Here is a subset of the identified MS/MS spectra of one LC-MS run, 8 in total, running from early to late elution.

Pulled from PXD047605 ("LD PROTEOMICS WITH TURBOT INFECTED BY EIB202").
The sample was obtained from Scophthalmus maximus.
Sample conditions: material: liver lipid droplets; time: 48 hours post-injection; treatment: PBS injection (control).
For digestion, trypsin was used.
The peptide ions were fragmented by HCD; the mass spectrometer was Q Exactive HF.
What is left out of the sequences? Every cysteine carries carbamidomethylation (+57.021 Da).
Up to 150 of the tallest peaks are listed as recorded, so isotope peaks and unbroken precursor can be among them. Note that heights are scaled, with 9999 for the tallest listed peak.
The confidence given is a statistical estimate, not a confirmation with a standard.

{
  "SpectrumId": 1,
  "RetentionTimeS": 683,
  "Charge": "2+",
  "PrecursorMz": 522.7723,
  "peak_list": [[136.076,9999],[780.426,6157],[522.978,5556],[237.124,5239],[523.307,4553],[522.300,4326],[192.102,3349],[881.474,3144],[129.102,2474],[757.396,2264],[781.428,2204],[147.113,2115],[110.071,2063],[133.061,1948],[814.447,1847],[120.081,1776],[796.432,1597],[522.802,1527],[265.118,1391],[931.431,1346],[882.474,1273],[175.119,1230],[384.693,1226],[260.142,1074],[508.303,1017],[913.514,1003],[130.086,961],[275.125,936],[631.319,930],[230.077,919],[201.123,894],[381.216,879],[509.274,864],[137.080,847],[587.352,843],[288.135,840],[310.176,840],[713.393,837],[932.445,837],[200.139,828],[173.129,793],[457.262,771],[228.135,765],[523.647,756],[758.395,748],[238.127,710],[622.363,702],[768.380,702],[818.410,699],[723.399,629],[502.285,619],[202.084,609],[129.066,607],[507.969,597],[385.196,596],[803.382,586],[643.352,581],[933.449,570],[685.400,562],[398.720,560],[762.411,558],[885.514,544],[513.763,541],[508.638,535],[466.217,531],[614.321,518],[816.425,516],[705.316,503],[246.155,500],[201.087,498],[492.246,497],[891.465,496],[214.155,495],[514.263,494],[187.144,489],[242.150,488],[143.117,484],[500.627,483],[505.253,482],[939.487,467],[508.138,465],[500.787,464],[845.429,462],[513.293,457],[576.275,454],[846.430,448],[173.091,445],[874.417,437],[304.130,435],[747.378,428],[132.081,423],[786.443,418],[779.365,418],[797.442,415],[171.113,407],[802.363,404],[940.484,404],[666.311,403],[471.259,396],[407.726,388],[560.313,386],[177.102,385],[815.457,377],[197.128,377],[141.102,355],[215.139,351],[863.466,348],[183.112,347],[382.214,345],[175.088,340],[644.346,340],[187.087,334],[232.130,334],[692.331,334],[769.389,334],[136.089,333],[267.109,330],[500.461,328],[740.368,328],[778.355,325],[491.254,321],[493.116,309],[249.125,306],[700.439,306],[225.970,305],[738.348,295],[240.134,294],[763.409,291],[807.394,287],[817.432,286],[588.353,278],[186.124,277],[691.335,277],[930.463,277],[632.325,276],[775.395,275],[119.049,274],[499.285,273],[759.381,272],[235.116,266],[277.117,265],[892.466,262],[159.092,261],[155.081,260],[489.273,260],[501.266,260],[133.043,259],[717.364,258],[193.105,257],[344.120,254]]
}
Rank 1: YTGTIQAYK [confident, 99%]
Fragment ions:
- 129.102: y1-H2O+
- 130.086: y1-NH3+
- 136.076: immonium Y
- 137.080: immonium Y isotope
- 147.113: y1+
- 237.124: a2+
- 238.127: a2+ isotope
- 265.118: b2+
- 304.130: b3-H2O+
- 310.176: y2+
- 381.216: y3+
- 492.246: y4-NH3+
- 509.274: y4+
- 513.763: prec-H2O++
- 514.263: prec-H2O++ isotope
- 622.363: y5+
- 717.364: b7-H2O+
- 723.399: y6+
- 762.411: y7-H2O+
- 763.409: y7-H2O+ isotope
- 780.426: y7+
- 781.428: y7+ isotope
- 863.466: y8-H2O+
- 881.474: y8+
- 882.474: y8+ isotope

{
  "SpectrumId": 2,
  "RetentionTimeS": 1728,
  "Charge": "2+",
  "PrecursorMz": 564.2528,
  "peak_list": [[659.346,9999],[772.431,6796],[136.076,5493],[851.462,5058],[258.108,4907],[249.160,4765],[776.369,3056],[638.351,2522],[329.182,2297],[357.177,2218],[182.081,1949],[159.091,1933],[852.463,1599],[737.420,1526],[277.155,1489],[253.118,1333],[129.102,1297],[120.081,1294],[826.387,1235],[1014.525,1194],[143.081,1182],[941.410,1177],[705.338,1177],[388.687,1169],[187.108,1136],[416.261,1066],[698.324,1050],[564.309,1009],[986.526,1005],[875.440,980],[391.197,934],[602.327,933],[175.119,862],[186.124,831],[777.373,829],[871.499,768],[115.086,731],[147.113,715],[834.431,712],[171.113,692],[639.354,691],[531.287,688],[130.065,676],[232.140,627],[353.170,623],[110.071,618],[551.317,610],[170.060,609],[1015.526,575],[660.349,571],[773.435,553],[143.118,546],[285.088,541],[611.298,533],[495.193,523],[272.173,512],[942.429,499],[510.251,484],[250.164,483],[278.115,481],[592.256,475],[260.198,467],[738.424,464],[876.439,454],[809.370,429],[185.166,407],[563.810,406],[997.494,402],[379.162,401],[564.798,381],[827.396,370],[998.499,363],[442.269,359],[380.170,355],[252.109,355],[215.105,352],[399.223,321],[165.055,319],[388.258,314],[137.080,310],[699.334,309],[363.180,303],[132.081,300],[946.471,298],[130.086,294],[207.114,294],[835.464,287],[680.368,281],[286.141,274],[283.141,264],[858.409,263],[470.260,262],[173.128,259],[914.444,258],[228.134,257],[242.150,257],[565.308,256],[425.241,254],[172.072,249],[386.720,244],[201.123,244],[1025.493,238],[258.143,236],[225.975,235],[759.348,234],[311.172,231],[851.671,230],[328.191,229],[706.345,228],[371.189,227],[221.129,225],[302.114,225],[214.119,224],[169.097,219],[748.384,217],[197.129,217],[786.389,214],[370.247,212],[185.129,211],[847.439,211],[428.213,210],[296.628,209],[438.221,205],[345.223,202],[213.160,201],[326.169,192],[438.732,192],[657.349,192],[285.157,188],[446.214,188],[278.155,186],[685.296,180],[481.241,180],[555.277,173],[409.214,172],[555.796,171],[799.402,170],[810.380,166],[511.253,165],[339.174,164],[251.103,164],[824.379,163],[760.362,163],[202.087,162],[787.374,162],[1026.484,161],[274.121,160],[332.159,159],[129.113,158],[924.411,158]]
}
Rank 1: WDQSTFMGR [probable, 90%]
Fragment ions:
- 120.081: immonium F
- 129.113: immonium R
- 159.091: immonium W
- 175.119: y1+
- 232.140: y2+
- 274.121: a2+
- 302.114: b2+
- 363.180: y3+
- 510.251: y4+
- 511.253: y4+ isotope
- 611.298: y5+
- 698.324: y6+
- 699.334: y6+ isotope
- 809.370: y7-NH3+
- 810.380: y7-NH3+ isotope
- 826.387: y7+
- 827.396: y7+ isotope
- 941.410: y8+
Probably co-isolated: AADVIGADALGR/2 at m/z 564.80, with b2+ 143.081, b3+ 258.108, y3+ 345.223, b4+ 357.177, y4+ 416.261, b5+ 470.260, y5+ 531.287, y6+ 602.327, y7+ 659.346, y8+ 772.431, y9+ 871.499, y10+ 986.526

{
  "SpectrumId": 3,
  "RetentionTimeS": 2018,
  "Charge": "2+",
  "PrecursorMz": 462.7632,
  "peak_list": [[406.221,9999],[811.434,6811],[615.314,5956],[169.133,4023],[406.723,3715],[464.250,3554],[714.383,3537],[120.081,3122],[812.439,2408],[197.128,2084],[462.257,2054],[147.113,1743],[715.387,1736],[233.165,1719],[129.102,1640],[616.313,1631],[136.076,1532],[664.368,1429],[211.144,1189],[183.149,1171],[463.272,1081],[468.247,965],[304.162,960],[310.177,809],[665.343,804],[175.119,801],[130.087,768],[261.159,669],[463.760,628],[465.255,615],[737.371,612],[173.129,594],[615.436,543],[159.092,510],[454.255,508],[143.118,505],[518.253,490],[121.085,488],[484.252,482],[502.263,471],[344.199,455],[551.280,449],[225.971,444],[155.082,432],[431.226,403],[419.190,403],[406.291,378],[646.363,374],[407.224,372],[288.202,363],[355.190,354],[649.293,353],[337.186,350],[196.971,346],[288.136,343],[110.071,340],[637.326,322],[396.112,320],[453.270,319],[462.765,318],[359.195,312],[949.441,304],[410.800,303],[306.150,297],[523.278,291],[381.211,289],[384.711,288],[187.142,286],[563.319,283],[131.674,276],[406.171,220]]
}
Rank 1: IPVFSAYK [confident, 99%]
Fragment ions:
- 120.081: immonium F
- 121.085: immonium F isotope
- 129.102: y1-H2O+
- 130.087: y1-NH3+
- 136.076: immonium Y
- 147.113: y1+
- 169.133: PV-CO internal
- 183.149: a2+
- 197.128: PV internal
- 211.144: b2+
- 310.177: y2+
- 344.199: PVF internal
- 381.211: y3+
- 406.221: y7++
- 406.723: y7++ isotope
- 407.224: y7++ 2nd isotope
- 431.226: PVFS internal
- 454.255: prec-NH3++
- 462.765: prec++
- 468.247: y4+
- 502.263: PVFSA internal
- 615.314: y5+
- 616.313: y5+ isotope
- 714.383: y6+
- 715.387: y6+ isotope
- 811.434: y7+
- 812.439: y7+ isotope

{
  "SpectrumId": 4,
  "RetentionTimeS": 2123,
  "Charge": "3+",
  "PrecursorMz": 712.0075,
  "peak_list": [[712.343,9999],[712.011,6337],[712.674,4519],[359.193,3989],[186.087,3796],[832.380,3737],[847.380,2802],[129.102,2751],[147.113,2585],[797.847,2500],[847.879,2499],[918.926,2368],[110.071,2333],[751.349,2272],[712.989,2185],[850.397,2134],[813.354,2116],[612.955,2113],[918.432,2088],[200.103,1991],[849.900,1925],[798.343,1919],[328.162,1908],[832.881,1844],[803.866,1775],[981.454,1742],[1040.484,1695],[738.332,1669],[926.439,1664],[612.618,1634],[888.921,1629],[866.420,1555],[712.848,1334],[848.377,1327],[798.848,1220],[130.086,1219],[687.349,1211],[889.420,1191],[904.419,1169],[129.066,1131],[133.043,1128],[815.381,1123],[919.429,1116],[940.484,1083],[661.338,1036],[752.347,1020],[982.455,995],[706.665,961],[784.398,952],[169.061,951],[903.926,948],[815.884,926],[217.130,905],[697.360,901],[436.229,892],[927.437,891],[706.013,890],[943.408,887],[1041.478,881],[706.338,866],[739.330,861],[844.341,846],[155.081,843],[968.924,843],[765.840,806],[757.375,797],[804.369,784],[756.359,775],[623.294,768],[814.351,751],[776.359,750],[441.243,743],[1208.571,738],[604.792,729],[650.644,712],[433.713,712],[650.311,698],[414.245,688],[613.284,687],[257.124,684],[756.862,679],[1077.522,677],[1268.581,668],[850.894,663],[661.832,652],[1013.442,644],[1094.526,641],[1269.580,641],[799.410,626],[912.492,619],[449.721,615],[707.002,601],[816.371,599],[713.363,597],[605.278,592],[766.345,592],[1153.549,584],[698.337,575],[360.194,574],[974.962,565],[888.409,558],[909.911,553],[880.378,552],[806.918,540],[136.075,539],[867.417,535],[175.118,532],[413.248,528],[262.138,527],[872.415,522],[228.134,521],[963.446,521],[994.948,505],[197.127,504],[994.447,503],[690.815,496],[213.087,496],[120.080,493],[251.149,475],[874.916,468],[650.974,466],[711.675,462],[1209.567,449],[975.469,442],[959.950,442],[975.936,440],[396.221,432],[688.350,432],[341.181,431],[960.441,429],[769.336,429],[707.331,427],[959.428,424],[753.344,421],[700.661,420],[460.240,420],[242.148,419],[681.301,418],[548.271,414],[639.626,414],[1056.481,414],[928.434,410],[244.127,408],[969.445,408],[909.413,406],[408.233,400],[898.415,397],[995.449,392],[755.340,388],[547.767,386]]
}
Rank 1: GQIHFDDINLDKDYTPDK [confident, 99%]
Fragment ions:
- 110.071: immonium H
- 120.080: immonium F
- 129.102: y1-H2O+
- 130.086: y1-NH3+
- 136.075: immonium Y
- 147.113: y1+
- 169.061: b2-NH3+
- 186.087: b2+
- 213.087: PD internal
- 228.134: IN internal
- 242.148: QI internal
- 244.127: y2-H2O+
- 251.149: IH internal
- 262.138: y2+
- 341.181: y3-H2O+
- 359.193: y3+
- 360.194: y3+ isotope
- 408.233: a4+
- 433.713: y7++
- 436.229: b4+
- 460.240: y4+
- 547.767: y9++
- 548.271: y9++ isotope
- 604.792: y10++
- 612.618: y15+++
- 612.955: y15+++ isotope
- 613.284: y15+++ 2nd isotope
- 623.294: y5+
- 650.311: y16+++
- 650.644: y16+++ isotope
- 650.974: y16+++ 2nd isotope
- 661.338: y11++
- 681.301: b6-NH3+
- 698.337: b6+
- 706.013: prec-H2O+++
- 706.338: prec-NH3+++
- 712.011: prec+++
- 712.343: prec+++ isotope
- 712.674: prec+++ 2nd isotope
- 738.332: y6+
- 739.330: y6+ isotope
- 756.359: b13++
- 756.862: b13++ isotope
- 776.359: y13++
- 813.354: b7+
- 814.351: b7+ isotope
- 849.900: y14++
- 850.397: y14++ isotope
- 850.894: y14++ 2nd isotope
- 866.420: y7+
- 867.417: y7+ isotope
- 888.409: b15++
- 909.413: b8-NH3+
- 909.911: y15-NH3++
- 918.432: y15++
- 918.926: y15++ isotope
- 919.429: y15++ 2nd isotope
- 926.439: b8+
- 927.437: b8+ isotope
- 928.434: b8+ 2nd isotope
- 963.446: y8-H2O+
- 974.962: y16++
- 975.469: y16++ isotope
- 981.454: y8+
- 982.455: y8+ isotope
- 994.447: b17++
- 994.948: b17++ isotope
- 995.449: b17++ 2nd isotope
- 1040.484: b9+
- 1077.522: y9-NH3+
- 1094.526: y9+
- 1153.549: b10+
- 1208.571: y10+
- 1209.567: y10+ isotope
- 1268.581: b11+
- 1269.580: b11+ isotope

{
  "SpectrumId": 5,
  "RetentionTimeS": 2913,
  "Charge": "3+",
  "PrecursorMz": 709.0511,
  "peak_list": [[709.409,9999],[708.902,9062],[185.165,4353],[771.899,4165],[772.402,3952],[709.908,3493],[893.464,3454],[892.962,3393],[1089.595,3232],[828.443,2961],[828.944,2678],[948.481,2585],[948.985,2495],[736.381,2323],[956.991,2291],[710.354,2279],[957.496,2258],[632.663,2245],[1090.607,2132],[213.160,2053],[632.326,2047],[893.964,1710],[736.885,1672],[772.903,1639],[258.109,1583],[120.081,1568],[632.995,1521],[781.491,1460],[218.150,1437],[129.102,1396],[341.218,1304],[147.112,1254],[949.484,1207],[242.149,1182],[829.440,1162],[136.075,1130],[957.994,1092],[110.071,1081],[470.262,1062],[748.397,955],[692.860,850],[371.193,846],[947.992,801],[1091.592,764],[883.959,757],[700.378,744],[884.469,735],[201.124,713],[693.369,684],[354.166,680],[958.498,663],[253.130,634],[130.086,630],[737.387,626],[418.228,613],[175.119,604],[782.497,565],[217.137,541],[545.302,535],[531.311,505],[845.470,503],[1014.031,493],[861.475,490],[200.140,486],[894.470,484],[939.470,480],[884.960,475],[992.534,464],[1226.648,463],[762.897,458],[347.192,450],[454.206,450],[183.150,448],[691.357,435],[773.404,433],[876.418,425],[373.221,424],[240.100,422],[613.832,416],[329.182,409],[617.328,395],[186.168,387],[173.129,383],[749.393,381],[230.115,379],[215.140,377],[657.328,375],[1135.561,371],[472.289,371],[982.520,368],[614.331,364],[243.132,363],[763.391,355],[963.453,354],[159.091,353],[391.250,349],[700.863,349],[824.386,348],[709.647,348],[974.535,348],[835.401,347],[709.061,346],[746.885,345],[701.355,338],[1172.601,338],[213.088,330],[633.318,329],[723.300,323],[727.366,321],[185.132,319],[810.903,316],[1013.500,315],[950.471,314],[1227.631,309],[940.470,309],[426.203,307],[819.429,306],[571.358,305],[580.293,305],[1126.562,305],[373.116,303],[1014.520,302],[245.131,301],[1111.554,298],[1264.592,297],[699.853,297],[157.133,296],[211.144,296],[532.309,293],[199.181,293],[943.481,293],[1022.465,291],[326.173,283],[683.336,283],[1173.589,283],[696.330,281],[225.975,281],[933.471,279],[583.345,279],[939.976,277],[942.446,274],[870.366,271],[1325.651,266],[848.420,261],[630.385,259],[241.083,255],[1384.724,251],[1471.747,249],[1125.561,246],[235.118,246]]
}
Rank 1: VLQEIASGTHPFSQVLAEAK [confident, 99%]
Fragment ions:
- 110.071: immonium H
- 120.081: immonium F
- 129.102: y1-H2O+
- 130.086: y1-NH3+
- 147.112: y1+
- 185.165: a2+
- 186.168: a2+ isotope
- 200.140: y2-H2O+
- 201.124: y2-NH3+
- 213.160: b2+
- 215.140: EI-CO internal
- 218.150: y2+
- 230.115: QE-CO internal
- 235.118: HP internal
- 240.100: QE-H2O internal
- 242.149: LQ internal
- 243.132: EI internal
- 258.109: QE internal
- 329.182: y3-H2O+
- 341.218: b3+
- 347.192: y3+
- 371.193: LQE internal
- 418.228: y4+
- 470.262: b4+
- 531.311: y5+
- 545.302: y10++
- 583.345: b5+
- 613.832: y11++
- 614.331: y11++ isotope
- 630.385: y6+
- 632.326: b12-NH3++
- 692.860: y13++
- 727.366: y14-H2O++
- 736.381: y14++
- 736.885: y14++ isotope
- 737.387: y14++ 2nd isotope
- 762.897: y15-H2O++
- 771.899: y15++
- 772.402: y15++ isotope
- 772.903: y15++ 2nd isotope
- 773.404: y15++ 3rd isotope
- 819.429: y16-H2O++
- 828.443: y16++
- 828.944: y16++ isotope
- 829.440: y16++ 2nd isotope
- 845.470: y8+
- 883.959: y17-H2O++
- 884.469: y17-H2O++ isotope
- 892.962: y17++
- 893.464: y17++ isotope
- 893.964: y17++ 2nd isotope
- 894.470: y17++ 3rd isotope
- 947.992: y18-H2O++
- 948.481: y18-NH3++
- 948.985: y18-NH3++ isotope
- 949.484: y18-NH3++ 2nd isotope
- 956.991: y18++
- 957.496: y18++ isotope
- 957.994: y18++ 2nd isotope
- 958.498: y18++ 3rd isotope
- 974.535: y9-H2O+
- 992.534: y9+
- 1089.595: y10+
- 1090.607: y10+ isotope
- 1226.648: y11+
- 1384.724: y13+
- 1471.747: y14+

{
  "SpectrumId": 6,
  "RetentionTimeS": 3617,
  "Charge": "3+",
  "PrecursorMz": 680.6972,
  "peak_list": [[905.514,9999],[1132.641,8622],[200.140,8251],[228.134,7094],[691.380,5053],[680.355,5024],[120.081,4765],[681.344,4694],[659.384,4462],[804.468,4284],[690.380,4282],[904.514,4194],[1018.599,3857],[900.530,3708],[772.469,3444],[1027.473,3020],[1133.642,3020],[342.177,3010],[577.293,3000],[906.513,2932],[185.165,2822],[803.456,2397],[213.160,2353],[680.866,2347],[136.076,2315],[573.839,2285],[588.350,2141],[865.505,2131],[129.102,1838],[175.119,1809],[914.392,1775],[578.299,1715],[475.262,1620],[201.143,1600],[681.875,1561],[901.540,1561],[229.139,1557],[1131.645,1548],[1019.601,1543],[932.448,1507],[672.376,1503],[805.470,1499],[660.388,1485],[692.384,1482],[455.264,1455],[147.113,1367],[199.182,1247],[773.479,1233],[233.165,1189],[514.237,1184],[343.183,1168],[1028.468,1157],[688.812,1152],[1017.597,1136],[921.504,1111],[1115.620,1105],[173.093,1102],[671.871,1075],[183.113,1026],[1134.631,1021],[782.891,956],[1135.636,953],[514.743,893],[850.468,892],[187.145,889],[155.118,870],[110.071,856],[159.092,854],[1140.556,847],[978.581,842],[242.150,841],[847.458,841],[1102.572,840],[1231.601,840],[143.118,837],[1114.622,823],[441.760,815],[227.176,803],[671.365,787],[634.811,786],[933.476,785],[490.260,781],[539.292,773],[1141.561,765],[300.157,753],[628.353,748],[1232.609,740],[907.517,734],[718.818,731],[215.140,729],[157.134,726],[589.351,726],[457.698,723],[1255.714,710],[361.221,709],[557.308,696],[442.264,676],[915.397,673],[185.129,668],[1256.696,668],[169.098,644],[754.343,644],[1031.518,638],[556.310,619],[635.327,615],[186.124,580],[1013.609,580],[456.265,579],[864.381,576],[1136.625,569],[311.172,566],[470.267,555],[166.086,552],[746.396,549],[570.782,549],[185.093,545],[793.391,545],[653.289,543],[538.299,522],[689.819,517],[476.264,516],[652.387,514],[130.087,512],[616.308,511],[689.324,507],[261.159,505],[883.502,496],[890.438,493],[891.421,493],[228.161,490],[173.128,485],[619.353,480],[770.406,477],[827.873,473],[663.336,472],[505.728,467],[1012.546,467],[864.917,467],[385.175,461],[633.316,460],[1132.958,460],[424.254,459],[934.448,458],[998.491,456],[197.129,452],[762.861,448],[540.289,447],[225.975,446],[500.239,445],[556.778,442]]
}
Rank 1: DPSNKDEQLIQLAISNVR [probable, 90%]
Fragment ions:
- 175.119: y1+
- 185.093: a2+
- 441.760: y8-H2O++
- 442.264: y8-H2O++ isotope
- 457.698: b8++
- 475.262: y4+
- 476.264: y4+ isotope
- 505.728: b9-NH3++
- 514.237: b9++
- 514.743: b9++ isotope
- 570.782: b10++
- 588.350: y5+
- 589.351: y5+ isotope
- 634.811: b11++
- 659.384: y6+
- 660.388: y6+ isotope
- 772.469: y7+
- 773.479: y7+ isotope
- 883.502: y8-NH3+
- 900.530: y8+
- 901.540: y8+ isotope
- 914.392: b8+
- 915.397: b8+ isotope
- 933.476: b17++
- 1013.609: y9+
- 1027.473: b9+
- 1028.468: b9+ isotope
- 1140.556: b10+
- 1141.561: b10+ isotope
Probably co-isolated: NLNLTILSEVSR/2 at m/z 679.89, with b2+ 228.134, b3+ 342.177, y3+ 361.221, b4+ 455.264, y4+ 490.260, b5+ 556.310, y5+ 577.293, y6+ 690.380, y8+ 904.514, y9+ 1017.597, y10+ 1131.645

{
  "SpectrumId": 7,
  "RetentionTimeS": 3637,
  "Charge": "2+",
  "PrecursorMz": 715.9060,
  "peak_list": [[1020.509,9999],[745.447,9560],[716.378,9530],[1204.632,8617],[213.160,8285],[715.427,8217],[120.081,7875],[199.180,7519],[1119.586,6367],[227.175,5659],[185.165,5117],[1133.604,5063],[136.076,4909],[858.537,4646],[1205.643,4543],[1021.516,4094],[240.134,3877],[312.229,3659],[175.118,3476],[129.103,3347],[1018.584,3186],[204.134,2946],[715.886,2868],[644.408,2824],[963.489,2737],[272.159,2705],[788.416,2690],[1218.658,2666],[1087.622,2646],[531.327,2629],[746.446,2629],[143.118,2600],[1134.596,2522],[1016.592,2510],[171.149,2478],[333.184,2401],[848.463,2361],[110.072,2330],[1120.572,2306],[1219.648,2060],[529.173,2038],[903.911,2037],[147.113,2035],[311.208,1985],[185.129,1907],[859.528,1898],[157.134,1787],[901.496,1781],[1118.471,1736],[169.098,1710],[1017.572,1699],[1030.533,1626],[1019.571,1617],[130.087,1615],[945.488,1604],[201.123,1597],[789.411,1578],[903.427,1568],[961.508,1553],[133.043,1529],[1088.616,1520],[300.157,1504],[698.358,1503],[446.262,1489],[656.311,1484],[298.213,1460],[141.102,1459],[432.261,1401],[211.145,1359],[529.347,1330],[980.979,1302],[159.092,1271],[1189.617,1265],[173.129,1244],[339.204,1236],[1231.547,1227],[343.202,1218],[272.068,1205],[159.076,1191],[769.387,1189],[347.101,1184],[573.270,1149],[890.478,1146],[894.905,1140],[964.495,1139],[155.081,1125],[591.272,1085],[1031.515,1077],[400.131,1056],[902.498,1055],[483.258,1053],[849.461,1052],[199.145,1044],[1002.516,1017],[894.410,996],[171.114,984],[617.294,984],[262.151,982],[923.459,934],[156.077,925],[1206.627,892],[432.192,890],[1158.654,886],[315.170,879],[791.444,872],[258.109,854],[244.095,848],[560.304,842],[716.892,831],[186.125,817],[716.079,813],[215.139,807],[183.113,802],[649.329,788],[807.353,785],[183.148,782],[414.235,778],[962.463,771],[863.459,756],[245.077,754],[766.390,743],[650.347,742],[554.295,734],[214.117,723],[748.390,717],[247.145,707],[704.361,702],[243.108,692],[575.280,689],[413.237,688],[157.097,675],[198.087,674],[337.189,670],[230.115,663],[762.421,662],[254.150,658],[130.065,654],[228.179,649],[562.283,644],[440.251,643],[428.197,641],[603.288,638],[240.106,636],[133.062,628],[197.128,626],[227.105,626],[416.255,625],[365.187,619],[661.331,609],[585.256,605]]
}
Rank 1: LLADCLTIVVASR [confident, 99%]
Fragment ions:
- 133.043: immonium C(cam)
- 175.118: y1+
- 199.180: a2+
- 227.175: b2+
- 228.179: b2+ isotope
- 262.151: y2+
- 298.213: b3+
- 300.157: LAD internal
- 312.229: IVV internal
- 333.184: y3+
- 347.101: ADC internal
- 413.237: b4+
- 432.261: y4+
- 531.327: y5+
- 573.270: b5+
- 644.408: y6+
- 650.347: y12-H2O++
- 745.447: y7+
- 746.446: y7+ isotope
- 769.387: b7-H2O+
- 858.537: y8+
- 1018.584: y9+
- 1133.604: y10+
- 1204.632: y11+
- 1205.643: y11+ isotope

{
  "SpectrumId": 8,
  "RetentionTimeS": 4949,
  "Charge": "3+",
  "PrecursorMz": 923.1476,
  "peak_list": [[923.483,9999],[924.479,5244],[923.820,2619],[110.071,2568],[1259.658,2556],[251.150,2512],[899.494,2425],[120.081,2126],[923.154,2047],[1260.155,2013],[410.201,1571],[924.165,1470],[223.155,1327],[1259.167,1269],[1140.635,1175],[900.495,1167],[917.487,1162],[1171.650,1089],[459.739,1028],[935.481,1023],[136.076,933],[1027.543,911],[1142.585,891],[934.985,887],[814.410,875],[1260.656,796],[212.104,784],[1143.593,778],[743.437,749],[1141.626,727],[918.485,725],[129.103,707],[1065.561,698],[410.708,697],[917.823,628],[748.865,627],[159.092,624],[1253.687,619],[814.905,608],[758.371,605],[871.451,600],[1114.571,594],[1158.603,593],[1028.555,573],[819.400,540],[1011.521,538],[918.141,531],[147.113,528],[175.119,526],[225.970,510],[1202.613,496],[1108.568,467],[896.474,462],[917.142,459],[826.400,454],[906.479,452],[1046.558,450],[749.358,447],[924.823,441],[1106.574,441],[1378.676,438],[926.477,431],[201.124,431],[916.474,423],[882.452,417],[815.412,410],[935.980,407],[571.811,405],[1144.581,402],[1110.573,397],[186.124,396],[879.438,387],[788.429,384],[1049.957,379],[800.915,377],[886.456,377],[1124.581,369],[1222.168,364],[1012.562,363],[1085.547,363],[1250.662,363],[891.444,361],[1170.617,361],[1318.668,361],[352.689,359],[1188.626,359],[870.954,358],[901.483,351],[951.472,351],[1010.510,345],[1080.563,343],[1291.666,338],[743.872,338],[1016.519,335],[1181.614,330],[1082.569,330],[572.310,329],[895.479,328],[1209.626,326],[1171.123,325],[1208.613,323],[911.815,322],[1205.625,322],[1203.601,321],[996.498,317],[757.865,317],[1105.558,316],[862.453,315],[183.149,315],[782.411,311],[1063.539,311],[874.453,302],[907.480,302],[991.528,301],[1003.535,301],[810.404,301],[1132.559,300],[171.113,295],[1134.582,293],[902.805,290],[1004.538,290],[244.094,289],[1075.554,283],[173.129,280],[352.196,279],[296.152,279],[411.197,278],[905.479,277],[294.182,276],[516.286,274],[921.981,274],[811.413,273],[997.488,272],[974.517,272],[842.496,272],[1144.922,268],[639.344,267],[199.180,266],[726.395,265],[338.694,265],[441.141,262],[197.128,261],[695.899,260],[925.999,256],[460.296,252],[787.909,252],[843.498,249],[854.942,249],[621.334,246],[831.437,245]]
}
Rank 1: HLTTSVVEEFFSHLIQPGVADAITR [probable, 90%]
Fragment ions:
- 110.071: immonium H
- 120.081: immonium F
- 175.119: y1+
- 186.124: y3-H2O++
- 223.155: a2+
- 251.150: b2+
- 352.196: b3+
- 460.296: y4+
- 621.334: b6-H2O+
- 639.344: b6+
- 695.899: y13++
- 748.865: b13-H2O++
- 757.865: b13++
- 814.410: b14++
- 814.905: b14++ isotope
- 815.412: b14++ 2nd isotope
- 870.954: b15++
- 871.451: b15++ isotope
- 882.452: y9-NH3+
- 899.494: y9+
- 900.495: y9+ isotope
- 917.142: prec-H2O+++
- 917.487: prec-NH3+++
- 917.823: prec-NH3+++ isotope
- 923.154: prec+++
- 926.477: b16-NH3++
- 934.985: b16++
- 935.481: b16++ isotope
- 935.980: b16++ 2nd isotope
- 974.517: b17-H2O++
- 996.498: b9+
- 1010.510: y10-NH3+
- 1027.543: y10+
- 1028.555: y10+ isotope
- 1114.571: y20++
- 1140.635: y11+
- 1208.613: y22++
- 1250.662: y23-NH3++
- 1259.167: y23++
- 1259.658: y23++ isotope
- 1260.155: y23++ 2nd isotope
- 1260.656: y23++ 3rd isotope